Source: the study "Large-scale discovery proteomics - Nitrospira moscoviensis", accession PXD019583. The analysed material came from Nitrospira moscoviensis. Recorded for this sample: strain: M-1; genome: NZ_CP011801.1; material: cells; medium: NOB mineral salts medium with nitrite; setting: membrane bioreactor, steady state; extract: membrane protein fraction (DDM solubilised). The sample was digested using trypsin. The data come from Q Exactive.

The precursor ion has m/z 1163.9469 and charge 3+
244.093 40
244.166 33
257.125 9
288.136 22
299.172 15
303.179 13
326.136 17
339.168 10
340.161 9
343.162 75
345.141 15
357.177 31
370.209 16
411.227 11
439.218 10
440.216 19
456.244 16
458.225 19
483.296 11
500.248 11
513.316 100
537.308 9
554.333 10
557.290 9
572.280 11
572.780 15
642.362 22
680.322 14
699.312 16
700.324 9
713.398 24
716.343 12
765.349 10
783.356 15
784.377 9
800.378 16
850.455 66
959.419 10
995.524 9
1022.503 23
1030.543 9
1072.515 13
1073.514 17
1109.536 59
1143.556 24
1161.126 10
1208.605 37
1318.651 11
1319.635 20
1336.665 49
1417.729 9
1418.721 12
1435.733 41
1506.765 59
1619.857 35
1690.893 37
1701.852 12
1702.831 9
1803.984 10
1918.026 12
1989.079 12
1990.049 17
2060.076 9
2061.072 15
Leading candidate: VNELTNELEQFLAANLALAVQVSGDHAEPIQR
Probability correct: 0.99
Modifications: none
Explained intensity: 75%
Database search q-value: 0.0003
From protein: Lipoprotein LPP20-like domain-containing protein (NITMOv2_3175, A0A0K2GFE9)
Residues: 212-243
Precursor neutral mass: 3488.819 Da
Stretches of unproven order: V1-E3, N6-E7, L8-L12, G24-D25, P29-I30, Q31-R32
Peaks accounted for:
244.093 40 internal NE
244.166 33 ?
257.125 9 internal AAN
288.136 22 ?
299.172 15 internal ANL
303.179 13 y2
326.136 17 b3-NH3
339.168 10 internal NEL-H2O
340.161 9 ?
343.162 75 b3
345.141 15 internal TNE
357.177 31 internal NEL
370.209 16 internal LAAN
411.227 11 internal AEPI
439.218 10 b4-NH3
440.216 19 ?
456.244 16 b4
458.225 19 internal NELT
483.296 11 ?
500.248 11 ?
513.316 100 y4
537.308 9 ?
554.333 10 ?
557.290 9 b5
572.280 11 ?
572.780 15 ?
642.362 22 y5
680.322 14 ?
699.312 16 ?
700.324 9 ?
713.398 24 y6
716.343 12 ?
765.349 10 ?
783.356 15 b7-NH3
784.377 9 ?
800.378 16 b7
850.455 66 y7
959.419 10 ?
995.524 9 ?
1022.503 23 y9
1030.543 9 y20++
1072.515 13 ?
1073.514 17 ?
1109.536 59 y10
1143.556 24 ?
1161.126 10 ?
1208.605 37 y11
1318.651 11 y12-H2O
1319.635 20 y12-NH3
1336.665 49 y12
1417.729 9 y13-H2O
1418.721 12 y13-NH3
1435.733 41 y13
1506.765 59 y14
1619.857 35 y15
1690.893 37 y16
1701.852 12 ?
1702.831 9 ?
1803.984 10 y17
1918.026 12 y18
1989.079 12 y19
1990.049 17 ?
2060.076 9 y20
2061.072 15 y20 13C